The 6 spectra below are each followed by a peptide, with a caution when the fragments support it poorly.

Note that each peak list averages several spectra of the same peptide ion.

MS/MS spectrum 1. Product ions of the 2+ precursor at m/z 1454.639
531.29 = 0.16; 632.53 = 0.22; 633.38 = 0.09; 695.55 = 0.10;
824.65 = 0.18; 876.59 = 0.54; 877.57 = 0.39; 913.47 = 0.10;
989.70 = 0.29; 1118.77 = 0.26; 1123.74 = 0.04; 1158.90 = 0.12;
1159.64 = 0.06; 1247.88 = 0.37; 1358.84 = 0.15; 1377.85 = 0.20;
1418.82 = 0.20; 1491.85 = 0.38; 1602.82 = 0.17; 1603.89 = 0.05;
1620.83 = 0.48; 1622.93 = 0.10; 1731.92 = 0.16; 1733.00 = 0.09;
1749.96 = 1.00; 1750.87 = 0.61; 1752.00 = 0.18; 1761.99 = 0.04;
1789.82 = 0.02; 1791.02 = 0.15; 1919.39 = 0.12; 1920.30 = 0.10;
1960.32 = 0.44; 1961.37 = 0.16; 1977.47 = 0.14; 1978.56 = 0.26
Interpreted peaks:
m/z 531.29: b_6 or y_5
m/z 632.53: y_6 or b_7
m/z 876.59: y_8
m/z 877.57: y_8 iso1
m/z 913.47: b_10-H2O
m/z 989.70: y_9
m/z 1118.77: y_10
m/z 1159.64: b_12
m/z 1247.88: y_11
m/z 1358.84: y_12-H2O
m/z 1491.85: y_13
m/z 1602.82: y_14-H2O
m/z 1620.83: y_14
m/z 1731.92: y_15-H2O
m/z 1733.00: y_15-H2O iso1
m/z 1749.96: y_15
m/z 1750.87: y_15 iso1
m/z 1791.02: b_17
Best match: AEASTATVEAQ(+0.98)VEEDEEEIDETGVEAR
Confidence: 90%
Runners-up: nothing close
Mods: deamidation on Q11; Bond coverage: 7 of 26; Residues the ladder does not order: A1-V12, D15-E16, D20-R27

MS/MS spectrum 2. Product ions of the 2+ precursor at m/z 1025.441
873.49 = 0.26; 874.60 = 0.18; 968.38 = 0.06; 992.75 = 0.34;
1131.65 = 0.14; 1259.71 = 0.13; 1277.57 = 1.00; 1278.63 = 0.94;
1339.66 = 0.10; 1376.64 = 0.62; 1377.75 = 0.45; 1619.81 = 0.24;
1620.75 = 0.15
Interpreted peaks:
m/z 873.49: y_7
m/z 874.60: y_7 iso1
m/z 968.38: y_17++
m/z 1131.65: y_9-NH3
m/z 1259.71: y_10-H2O
m/z 1277.57: y_10
m/z 1278.63: y_10 iso1
m/z 1376.64: y_11
m/z 1377.75: y_11 iso1
m/z 1619.81: y_14
m/z 1620.75: y_14 iso1
Best match: DTTLN(+0.98)GAVEQM(+15.99)YTEM(+15.99)ASR
Confidence: 85%
Runners-up: nothing close
Mods: deamidation on N5, oxidation on M11 and oxidation on M15; Bond coverage: 5 of 17; Residues the ladder does not order: T2-L4, N5-A7, E9-M11, Y12-R18

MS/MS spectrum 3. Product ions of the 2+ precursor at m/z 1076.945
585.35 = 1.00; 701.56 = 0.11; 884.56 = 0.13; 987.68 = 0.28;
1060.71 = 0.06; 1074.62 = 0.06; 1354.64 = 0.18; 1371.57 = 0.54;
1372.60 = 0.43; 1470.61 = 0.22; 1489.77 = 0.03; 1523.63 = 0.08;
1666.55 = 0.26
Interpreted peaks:
m/z 585.35: y_5
m/z 1470.61: b_12-H3PO4
m/z 1523.63: y_13-H3PO4
m/z 1666.55: b_14-H3PO4
Best match: (+28.03)-RFAQ(+0.98)VS(+79.97)S(+79.97)DEEDDVPITR
Confidence: 55%
Runners-up: nothing close

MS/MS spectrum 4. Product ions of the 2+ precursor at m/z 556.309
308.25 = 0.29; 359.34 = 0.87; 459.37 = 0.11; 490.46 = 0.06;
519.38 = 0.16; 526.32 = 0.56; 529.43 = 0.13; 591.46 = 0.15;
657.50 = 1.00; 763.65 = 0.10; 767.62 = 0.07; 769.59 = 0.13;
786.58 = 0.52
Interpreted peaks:
m/z 308.25: b_3-H2O
m/z 359.34: y_3
m/z 526.32: b_5
m/z 657.50: y_6
m/z 769.59: y_7-NH3
m/z 786.58: y_7
Best match: Q(-17.03)TIEANLALR
Confidence: 90%
Runners-up: nothing close
Mods: cyclisation to pyroglutamate on Q1; Bond coverage: 4 of 9; Residues the ladder does not order: Q1-I3, N6-L7, A8-R10

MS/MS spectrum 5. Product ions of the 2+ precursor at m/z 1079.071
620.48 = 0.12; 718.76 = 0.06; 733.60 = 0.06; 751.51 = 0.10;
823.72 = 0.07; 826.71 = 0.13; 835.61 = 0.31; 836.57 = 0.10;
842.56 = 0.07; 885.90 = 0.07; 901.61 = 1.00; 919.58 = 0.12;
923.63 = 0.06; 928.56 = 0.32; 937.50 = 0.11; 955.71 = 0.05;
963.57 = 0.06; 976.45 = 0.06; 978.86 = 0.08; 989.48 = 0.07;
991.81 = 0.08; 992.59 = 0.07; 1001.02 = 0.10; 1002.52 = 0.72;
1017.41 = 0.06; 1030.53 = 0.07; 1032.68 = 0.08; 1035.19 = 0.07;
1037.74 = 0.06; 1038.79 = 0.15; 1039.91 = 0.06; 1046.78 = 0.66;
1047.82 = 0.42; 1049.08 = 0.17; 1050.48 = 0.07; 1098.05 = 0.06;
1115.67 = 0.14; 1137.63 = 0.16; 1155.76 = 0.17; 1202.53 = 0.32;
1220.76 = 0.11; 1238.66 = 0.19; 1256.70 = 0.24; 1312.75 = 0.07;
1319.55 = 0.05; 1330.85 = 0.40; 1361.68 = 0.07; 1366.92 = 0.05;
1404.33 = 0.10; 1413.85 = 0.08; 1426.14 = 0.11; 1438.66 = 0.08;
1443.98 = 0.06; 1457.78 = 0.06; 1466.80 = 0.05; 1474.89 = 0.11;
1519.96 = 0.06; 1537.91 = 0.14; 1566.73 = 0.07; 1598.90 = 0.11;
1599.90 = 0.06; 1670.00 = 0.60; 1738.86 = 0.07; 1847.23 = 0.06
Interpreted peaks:
m/z 620.48: y_5
m/z 733.60: y_6
m/z 826.71: y_15-H2O++
m/z 835.61: y_15++
m/z 901.61: y_8
m/z 919.58: y_16-H2O++
m/z 928.56: y_16++
m/z 937.50: b_8-H2O
m/z 955.71: b_8
m/z 1002.52: y_9
m/z 1115.67: y_10
m/z 1137.63: b_10-H2O
m/z 1155.76: b_10
m/z 1238.66: b_11-H2O
m/z 1256.70: b_11
m/z 1312.75: y_12-H2O
m/z 1330.85: y_12
m/z 1443.98: y_13
m/z 1519.96: b_14-H2O
m/z 1537.91: b_14
m/z 1670.00: y_15
m/z 1738.86: b_16
Best match: SLTWPEIQSLTPAISNPFR
Confidence: 99%
Runners-up: nothing close
Mods: none; Bond coverage: 11 of 18; Residues the ladder does not order: S1-T3, P5-E6, P12-A13, S15-N16, P17-R19

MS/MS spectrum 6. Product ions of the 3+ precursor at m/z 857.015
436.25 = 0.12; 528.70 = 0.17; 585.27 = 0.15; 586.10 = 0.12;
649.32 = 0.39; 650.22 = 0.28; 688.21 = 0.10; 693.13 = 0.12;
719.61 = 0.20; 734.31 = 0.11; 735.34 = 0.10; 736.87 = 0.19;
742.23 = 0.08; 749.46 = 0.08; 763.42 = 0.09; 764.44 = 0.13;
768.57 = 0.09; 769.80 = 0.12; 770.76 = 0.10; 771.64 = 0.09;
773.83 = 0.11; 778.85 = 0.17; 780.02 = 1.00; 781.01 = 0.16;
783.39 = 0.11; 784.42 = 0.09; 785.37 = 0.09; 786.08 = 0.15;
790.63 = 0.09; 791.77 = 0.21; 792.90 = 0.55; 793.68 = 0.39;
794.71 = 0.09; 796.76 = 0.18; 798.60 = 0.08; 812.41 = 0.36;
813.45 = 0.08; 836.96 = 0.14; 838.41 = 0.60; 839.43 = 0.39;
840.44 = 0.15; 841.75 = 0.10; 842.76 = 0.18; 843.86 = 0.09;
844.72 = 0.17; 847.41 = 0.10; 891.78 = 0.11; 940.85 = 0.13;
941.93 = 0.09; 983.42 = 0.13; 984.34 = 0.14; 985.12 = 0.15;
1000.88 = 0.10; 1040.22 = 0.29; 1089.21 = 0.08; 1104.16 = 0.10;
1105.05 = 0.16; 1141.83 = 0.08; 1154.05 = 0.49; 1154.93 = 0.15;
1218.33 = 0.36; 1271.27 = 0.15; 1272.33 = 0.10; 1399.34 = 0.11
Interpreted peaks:
m/z 688.21: y_5
m/z 984.34: y_7
m/z 1105.05: b_18-H3PO4++
m/z 1154.05: b_18++
m/z 1218.33: b_19++
m/z 1271.27: y_10
m/z 1272.33: y_10 iso1
Best match: (+28.03)-NVK(+28.03)PFVEWLQ(+0.98)SAES(+79.97)ES(+79.97)EEED
Confidence: 55%
Runners-up: (+28.03)-NVK(+28.03)PFVEWLQ(+0.98)S(+79.97)AES(+79.97)ESEEED 20%; (+28.03)-NVK(+28.03)PFVEWLQ(+0.98)S(+79.97)AESES(+79.97)EEED 15%; (+28.03)-N(+0.98)VK(+28.03)PFVEWLQS(+79.97)AES(+79.97)ESEEED 10%
The site of the modification is ambiguous.

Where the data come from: Species sampled: Arabidopsis thaliana. Fragmentation method: CID. Fragment m/z values are accurate only to about 0.5.